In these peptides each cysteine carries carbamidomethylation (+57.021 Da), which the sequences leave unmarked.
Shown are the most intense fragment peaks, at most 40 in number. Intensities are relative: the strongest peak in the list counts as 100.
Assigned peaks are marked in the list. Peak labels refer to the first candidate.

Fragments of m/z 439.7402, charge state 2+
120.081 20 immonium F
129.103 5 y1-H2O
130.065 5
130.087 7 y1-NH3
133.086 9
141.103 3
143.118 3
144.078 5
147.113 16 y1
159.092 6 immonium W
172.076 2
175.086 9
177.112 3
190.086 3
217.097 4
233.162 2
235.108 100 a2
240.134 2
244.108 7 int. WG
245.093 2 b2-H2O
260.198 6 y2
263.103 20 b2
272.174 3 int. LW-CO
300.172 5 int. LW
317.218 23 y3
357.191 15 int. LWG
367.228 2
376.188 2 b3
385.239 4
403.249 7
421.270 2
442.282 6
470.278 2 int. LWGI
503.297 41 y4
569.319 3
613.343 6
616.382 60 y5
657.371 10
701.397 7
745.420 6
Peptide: DFLWGIK
Certainty: 0.99
Chemical formula: C44H63N9O10; Monoisotopic mass: 877.4698 Da; Mass error: -4.5 ppm; Intensity explained: 77%; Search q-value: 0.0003; Protein match: Probable exopolygalacturonase B (pgxB, Q2TW03); Precursor neutral mass: 877.466 Da; Order not fixed by the main ion series: D1-F2

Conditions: Species in the dataset: Lathyrus oleraceus and Aspergillus oryzae RIB40. Digest: trypsin. The experiment used Orbitrap Exploris 480 as its mass spectrometer.